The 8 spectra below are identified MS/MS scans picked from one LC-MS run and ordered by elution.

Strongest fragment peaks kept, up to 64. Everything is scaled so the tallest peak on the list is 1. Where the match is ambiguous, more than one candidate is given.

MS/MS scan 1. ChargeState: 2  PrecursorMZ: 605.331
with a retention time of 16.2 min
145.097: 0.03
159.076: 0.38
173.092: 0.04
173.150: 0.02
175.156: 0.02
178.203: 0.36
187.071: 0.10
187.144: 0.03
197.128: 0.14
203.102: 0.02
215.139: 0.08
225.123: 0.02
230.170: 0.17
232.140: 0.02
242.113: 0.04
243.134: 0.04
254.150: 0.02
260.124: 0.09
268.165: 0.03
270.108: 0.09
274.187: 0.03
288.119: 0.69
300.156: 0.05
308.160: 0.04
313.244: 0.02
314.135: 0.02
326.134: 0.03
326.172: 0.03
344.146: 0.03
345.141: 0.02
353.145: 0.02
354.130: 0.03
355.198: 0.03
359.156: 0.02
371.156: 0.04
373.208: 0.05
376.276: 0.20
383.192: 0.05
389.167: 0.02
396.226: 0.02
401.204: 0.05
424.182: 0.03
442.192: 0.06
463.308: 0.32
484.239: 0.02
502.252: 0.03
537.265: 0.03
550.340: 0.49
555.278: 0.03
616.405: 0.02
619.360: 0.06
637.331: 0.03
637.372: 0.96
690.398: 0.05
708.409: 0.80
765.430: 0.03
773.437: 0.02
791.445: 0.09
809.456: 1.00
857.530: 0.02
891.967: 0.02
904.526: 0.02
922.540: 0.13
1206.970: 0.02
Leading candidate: TGEITASSSK[TMT6plex]
Posterior probability: 99%
Modified residues: a TMT 6/10/11-plex tag on K10; Chemical formula: C47[13C]4H89N12[15N]O20; Bond coverage: 8 of 9
Fragment ions:
376.276 → y1
463.308 → y2
550.340 → y3
637.372 → y4
708.409 → y5
809.456 → y6
922.540 → y7
159.076 → b2
288.119 → b3
401.204 → b4
502.252 → b5
619.360 → y4-H2O
690.398 → y5-H2O
791.445 → y6-H2O
396.226 → y6-H2O++
904.526 → y7-H2O
270.108 → b3-H2O
383.192 → b4-H2O
484.239 → b5-H2O
555.278 → b6-H2O
260.124 → a3
373.208 → a4
145.097 → int(TA-CO)
173.092 → int(TA)
187.071 → int(GE)
187.144 → int(IT-CO)
197.128 → int(IT-H2O)
215.139 → int(IT)
225.123 → int(EI-H2O)
243.134 → int(EI)
300.156 → int(GEI)
230.170 → cleaved tag

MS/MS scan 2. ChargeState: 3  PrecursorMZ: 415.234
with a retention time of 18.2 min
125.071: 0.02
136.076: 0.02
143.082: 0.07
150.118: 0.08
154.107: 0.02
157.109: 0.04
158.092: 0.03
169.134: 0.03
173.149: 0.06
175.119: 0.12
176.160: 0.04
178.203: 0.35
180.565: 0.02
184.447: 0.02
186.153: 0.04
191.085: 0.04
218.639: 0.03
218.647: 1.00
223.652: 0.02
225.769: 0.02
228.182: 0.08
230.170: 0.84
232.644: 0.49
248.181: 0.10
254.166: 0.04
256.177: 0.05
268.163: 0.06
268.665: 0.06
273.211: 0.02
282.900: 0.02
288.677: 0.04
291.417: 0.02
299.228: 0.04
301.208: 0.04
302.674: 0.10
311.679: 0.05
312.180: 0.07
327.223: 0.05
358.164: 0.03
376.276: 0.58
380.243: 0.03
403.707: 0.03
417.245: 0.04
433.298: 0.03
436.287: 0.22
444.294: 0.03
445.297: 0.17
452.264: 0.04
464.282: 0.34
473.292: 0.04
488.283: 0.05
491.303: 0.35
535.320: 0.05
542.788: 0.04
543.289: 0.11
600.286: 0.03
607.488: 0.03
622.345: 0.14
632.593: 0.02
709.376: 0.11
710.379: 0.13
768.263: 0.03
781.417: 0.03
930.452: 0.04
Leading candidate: [TMT6plex]-PHASMDK[TMT6plex]
Posterior probability: 98%
Modified residues: a TMT 6/10/11-plex tag on the N-terminus and a TMT 6/10/11-plex tag on K7; Chemical formula: C48[13C]8H92N12[15N]2O15S; Bond coverage: 6 of 6
Fragment ions:
376.276 → y1
491.303 → y2
709.376 → y4
327.223 → b1
464.282 → b2
232.644 → b2++
535.320 → b3
268.163 → b3++
622.345 → b4
311.679 → b4++
473.292 → y2-H2O
302.674 → b4-H2O++
299.228 → a1
436.287 → a2
230.170 → cleaved tag

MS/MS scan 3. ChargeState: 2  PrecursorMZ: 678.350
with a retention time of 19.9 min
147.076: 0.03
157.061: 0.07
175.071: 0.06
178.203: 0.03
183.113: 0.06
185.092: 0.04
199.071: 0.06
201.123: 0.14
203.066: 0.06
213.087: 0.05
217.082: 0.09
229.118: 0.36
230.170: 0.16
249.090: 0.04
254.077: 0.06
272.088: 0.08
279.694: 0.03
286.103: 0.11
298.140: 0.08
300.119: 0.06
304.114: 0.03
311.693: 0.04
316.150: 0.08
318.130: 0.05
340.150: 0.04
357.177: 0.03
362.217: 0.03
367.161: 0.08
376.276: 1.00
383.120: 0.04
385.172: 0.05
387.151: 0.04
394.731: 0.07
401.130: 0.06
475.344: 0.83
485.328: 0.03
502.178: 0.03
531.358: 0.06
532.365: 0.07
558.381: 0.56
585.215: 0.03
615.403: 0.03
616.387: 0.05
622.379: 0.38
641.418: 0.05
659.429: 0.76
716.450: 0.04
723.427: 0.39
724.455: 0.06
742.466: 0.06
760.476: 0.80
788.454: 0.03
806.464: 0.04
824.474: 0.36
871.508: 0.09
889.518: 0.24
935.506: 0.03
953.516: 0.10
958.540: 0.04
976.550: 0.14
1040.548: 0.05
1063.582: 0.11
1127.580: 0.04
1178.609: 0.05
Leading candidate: LDSSETTM[Oxidation]VK[TMT6plex]
Posterior probability: 99%
Modified residues: oxidation on M8 and a TMT 6/10/11-plex tag on K10; Chemical formula: C53[13C]4H99N12[15N]O22S; Bond coverage: 8 of 9
Fragment ions:
376.276 → y1
475.344 → y2
622.379 → y3
723.427 → y4
824.474 → y5
953.516 → y6
1040.548 → y7
1127.580 → y8
229.118 → b2
316.150 → b3
558.381 → y3-CH4SO
659.429 → y4-CH4SO
760.476 → y5-CH4SO
806.464 → y5-H2O
889.518 → y6-CH4SO
935.506 → y6-H2O
976.550 → y7-CH4SO
1063.582 → y8-CH4SO
1178.609 → y9-CH4SO
298.140 → b3-H2O
385.172 → b4-H2O
201.123 → a2
147.076 → int(SS-CO)
157.061 → int(SS-H2O)
175.071 → int(SS)
199.071 → int(SE-H2O)
203.066 → int(DS)
217.082 → int(SE)
249.090 → int(TM[Oxidation])
286.103 → int(SSE-H2O)
300.119 → int(SET-H2O)
304.114 → int(SSE)
318.130 → int(SET)
230.170 → cleaved tag

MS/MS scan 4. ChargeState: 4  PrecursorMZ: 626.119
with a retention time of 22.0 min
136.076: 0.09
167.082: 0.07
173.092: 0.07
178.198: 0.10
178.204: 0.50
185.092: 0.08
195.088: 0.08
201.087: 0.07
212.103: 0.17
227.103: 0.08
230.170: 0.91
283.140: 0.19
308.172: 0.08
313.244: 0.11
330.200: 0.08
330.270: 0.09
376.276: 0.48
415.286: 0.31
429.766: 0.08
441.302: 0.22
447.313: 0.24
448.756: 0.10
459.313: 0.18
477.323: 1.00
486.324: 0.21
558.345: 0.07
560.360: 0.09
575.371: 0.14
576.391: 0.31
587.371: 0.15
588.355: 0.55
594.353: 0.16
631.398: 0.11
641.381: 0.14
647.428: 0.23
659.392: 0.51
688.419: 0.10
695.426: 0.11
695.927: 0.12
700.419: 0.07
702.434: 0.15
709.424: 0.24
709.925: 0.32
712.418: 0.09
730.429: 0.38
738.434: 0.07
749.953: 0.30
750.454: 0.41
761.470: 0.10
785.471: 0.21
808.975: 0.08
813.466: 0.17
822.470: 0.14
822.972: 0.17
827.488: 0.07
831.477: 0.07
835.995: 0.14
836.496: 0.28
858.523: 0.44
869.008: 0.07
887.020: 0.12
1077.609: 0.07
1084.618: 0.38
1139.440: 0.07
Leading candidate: K[TMT6plex]TEAATTAGK[TMT6plex]PEPNAVTK[TMT6plex]
Posterior probability: 98%
Modified residues: a TMT 6/10/11-plex tag on K1, a TMT 6/10/11-plex tag on K10 and a TMT 6/10/11-plex tag on K18; Chemical formula: C101[13C]12H192N25[15N]3O34; Bond coverage: 14 of 17
Fragment ions:
376.276 → y1
477.323 → y2
576.391 → y3
647.428 → y4
761.470 → y5
858.523 → y6
429.766 → y6++
1084.618 → y8
749.953 → y10++
785.471 → y11++
835.995 → y12++
459.313 → b2
588.355 → b3
659.392 → b4
330.200 → b4++
730.429 → b5
831.477 → b6
709.424 → b10++
822.470 → b12++
827.488 → y12-NH3++
441.302 → b2-H2O
641.381 → b4-H2O
712.418 → b5-H2O
813.466 → b6-H2O
700.419 → b10-H2O++
330.270 → a1
560.360 → a3
631.398 → a4
702.434 → a5
173.092 → int(AT)
201.087 → int(EA)
212.103 → int(PN)
227.103 → int(PE)
283.140 → int(PNA)
415.286 → int(GK[TMT6plex])
486.324 → int(AGK[TMT6plex])
587.371 → int(TAGK[TMT6plex])
230.170 → cleaved tag
709.925 → b10++ iso1
750.454 → y10++ iso1
822.972 → b12++ iso1

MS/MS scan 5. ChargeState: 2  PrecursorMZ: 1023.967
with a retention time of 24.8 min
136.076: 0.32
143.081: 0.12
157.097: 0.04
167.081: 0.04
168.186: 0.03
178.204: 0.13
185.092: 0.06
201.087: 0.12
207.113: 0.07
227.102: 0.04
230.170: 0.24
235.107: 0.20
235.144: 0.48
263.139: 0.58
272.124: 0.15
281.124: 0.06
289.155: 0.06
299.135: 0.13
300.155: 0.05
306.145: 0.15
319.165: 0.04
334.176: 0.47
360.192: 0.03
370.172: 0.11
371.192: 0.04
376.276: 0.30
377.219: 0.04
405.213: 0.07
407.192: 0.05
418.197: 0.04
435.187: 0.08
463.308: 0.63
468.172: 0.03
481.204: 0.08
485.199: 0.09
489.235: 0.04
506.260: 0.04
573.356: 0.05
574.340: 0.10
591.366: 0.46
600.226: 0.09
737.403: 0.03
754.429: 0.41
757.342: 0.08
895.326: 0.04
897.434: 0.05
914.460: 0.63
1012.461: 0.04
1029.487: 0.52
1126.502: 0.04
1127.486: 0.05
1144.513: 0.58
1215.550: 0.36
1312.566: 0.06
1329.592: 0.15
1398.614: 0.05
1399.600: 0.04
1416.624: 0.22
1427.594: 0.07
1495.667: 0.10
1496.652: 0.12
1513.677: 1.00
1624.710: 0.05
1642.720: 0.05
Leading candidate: VYAAEPSNADDC[Carbamidomethyl]YQSK[TMT6plex]
Posterior probability: 99%
Modified residues: carbamidomethylation on C12 and a TMT 6/10/11-plex tag on K16; Chemical formula: C84[13C]4H132N21[15N]O32S; Bond coverage: 14 of 15
Fragment ions:
376.276 → y1
463.308 → y2
591.366 → y3
754.429 → y4
914.460 → y5
1029.487 → y6
1144.513 → y7
1215.550 → y8
1329.592 → y9
1416.624 → y10
1513.677 → y11
757.342 → y11++
1642.720 → y12
263.139 → b2
334.176 → b3
405.213 → b4
573.356 → y3-H2O
574.340 → y3-NH3
737.403 → y4-NH3
897.434 → y5-NH3
1012.461 → y6-NH3
1126.502 → y7-H2O
1127.486 → y7-NH3
1312.566 → y9-NH3
1398.614 → y10-H2O
1399.600 → y10-NH3
1495.667 → y11-H2O
1496.652 → y11-NH3
1624.710 → y12-H2O
235.144 → a2
377.219 → a4
143.081 → int(AA)
157.097 → int(PS-CO)
167.081 → int(PS-H2O)
185.092 → int(PS)
201.087 → int(AE)
207.113 → int(YA-CO)
227.102 → int(EP)
235.107 → int(YA)
272.124 → int(AAE)
281.124 → int(PSN-H2O)
299.135 → int(PSN)
306.145 → int(YAA)
370.172 → int(PSNA)
435.187 → int(YAAE)
485.199 → int(PSNAD)
600.226 → int(PSNADD)
136.076 → imm. Y
230.170 → cleaved tag

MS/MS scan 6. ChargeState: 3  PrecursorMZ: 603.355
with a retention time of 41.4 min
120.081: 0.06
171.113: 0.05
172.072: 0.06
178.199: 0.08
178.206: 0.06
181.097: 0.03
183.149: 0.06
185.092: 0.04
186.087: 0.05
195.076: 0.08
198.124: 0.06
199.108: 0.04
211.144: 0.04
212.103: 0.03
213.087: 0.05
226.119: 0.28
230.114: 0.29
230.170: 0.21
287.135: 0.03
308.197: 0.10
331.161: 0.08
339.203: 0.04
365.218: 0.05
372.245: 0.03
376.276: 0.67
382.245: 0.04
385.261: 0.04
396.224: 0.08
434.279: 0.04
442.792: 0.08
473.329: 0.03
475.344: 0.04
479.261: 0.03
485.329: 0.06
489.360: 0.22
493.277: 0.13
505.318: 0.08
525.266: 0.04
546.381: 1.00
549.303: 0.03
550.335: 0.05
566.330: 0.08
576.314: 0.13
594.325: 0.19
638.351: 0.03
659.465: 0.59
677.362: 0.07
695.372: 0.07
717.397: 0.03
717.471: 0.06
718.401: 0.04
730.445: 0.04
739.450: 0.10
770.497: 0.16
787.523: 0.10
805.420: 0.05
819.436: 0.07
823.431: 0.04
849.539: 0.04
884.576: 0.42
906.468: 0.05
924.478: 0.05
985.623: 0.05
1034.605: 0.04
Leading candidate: TQTPPLGQTPQLGLK[TMT6plex]
Posterior probability: 99%
Modified residues: a TMT 6/10/11-plex tag on K15; Chemical formula: C78[13C]4H139N20[15N]O24; Bond coverage: 12 of 14
Fragment ions:
376.276 → y1
489.360 → y2
546.381 → y3
659.465 → y4
787.523 → y5
884.576 → y6
442.792 → y6++
985.623 → y7
739.450 → y12++
230.114 → b2
331.161 → b3
525.266 → b5
638.351 → b6
695.372 → b7
823.431 → b8
924.478 → b9
770.497 → y5-NH3
434.279 → y6-NH3++
730.445 → y12-H2O++
212.103 → b2-H2O
213.087 → b2-NH3
677.362 → b7-H2O
805.420 → b8-H2O
906.468 → b9-H2O
171.113 → int(LG)
181.097 → int(TP-H2O)
183.149 → int(PL-CO)
186.087 → int(GQ)
198.124 → int(PQ-CO)
199.108 → int(TP)
211.144 → int(PL)
226.119 → int(PQ)
287.135 → int(GQT)
308.197 → int(PPL)
339.203 → int(PQL)
365.218 → int(PPLG)
396.224 → int(PLGQ)
493.277 → int(PPLGQ)
594.325 → int(PPLGQT)
230.170 → cleaved tag

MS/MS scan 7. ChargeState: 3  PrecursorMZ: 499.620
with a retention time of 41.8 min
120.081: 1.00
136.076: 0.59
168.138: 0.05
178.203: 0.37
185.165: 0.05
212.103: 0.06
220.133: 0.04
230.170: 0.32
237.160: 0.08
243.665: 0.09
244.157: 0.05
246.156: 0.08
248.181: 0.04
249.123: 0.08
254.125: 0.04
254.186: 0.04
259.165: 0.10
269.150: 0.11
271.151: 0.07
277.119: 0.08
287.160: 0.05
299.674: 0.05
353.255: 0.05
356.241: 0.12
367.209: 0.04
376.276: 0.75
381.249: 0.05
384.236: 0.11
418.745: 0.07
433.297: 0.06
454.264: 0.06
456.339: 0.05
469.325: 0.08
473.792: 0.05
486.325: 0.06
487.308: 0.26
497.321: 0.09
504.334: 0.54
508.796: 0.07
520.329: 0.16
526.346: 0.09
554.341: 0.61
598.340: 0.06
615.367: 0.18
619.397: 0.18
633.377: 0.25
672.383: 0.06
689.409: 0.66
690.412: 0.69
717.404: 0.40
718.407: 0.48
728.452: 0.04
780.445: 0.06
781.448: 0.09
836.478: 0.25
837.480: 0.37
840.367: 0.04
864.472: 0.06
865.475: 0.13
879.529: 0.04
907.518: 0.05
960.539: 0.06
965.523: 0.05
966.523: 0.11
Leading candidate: RNIIGYFEQK[TMT6plex]
Posterior probability: 99%
Modified residues: a TMT 6/10/11-plex tag on K10; Chemical formula: C66[13C]4H110N17[15N]O18; Bond coverage: 8 of 9
Fragment ions:
376.276 → y1
504.334 → y2
633.377 → y3
780.445 → y4
271.151 → b2
384.236 → b3
497.321 → b4
554.341 → b5
717.404 → b6
864.472 → b7
486.325 → y2-H2O
487.308 → y2-NH3
244.157 → y2-NH3++
615.367 → y3-H2O
254.125 → b2-NH3
367.209 → b3-NH3
356.241 → a3
469.325 → a4
526.346 → a5
689.409 → a6
836.478 → a7
249.123 → int(FE-CO)
277.119 → int(FE)
120.081 → imm. F
136.076 → imm. Y
230.170 → cleaved tag

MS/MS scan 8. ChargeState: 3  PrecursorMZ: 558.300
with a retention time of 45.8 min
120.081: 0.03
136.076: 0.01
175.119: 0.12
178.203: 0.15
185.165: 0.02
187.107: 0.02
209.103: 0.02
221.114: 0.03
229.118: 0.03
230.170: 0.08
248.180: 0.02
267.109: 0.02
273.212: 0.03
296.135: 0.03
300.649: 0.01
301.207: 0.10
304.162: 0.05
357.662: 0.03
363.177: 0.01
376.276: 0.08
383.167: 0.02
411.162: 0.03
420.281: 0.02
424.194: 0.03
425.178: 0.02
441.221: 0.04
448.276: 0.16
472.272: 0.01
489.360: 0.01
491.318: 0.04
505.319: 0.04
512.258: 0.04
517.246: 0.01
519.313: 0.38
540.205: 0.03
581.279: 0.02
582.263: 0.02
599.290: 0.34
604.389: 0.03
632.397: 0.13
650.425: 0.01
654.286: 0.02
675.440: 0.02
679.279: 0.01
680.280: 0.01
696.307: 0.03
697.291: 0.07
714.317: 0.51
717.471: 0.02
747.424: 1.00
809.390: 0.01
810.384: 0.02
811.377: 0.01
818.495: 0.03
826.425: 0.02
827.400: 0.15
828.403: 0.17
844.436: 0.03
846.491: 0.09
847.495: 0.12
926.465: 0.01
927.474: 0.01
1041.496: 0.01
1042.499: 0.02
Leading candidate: [TMT6plex]-AFALDVIN[Deamidated]SAHER
Posterior probability: 99%
Modified residues: a TMT 6/10/11-plex tag on the N-terminus and deamidation on N8; Chemical formula: C71[13C]4H118N19[15N]O23; Bond coverage: 12 of 12
Fragment ions:
175.119 → y1
304.162 → y2
441.221 → y3
221.114 → y3++
512.258 → y4
599.290 → y5
714.317 → y6
357.662 → y6++
827.400 → y7
926.465 → y8
1041.496 → y9
301.207 → b1
448.276 → b2
519.313 → b3
632.397 → b4
747.424 → b5
846.491 → b6
424.194 → y3-NH3
581.279 → y5-H2O
582.263 → y5-NH3
696.307 → y6-H2O
697.291 → y6-NH3
809.390 → y7-H2O
273.212 → a1
420.281 → a2
491.318 → a3
818.495 → a6
209.103 → int(AH)
229.118 → int(LD)
267.109 → int(HE)
296.135 → int(SAH)
411.162 → int(N[Deamidated]SAH)
425.178 → int(SAHE)
120.081 → imm. F
230.170 → cleaved tag
927.474 → y8 iso1

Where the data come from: Species of origin: Mus musculus. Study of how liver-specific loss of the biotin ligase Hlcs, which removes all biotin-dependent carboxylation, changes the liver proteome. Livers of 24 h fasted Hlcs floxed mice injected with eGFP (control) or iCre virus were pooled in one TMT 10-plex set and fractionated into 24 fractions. The sample: run type: fraction series; material: liver; genotype: Hlcs floxed; time: 24 h fasted; tmt mix: eGFP-injected control and iCre-injected Hlcs liver knockout; fraction: 2. Enzyme: trypsin. The measurements used Orbitrap Fusion Lumos as the mass spectrometer and HCD for fragmentation.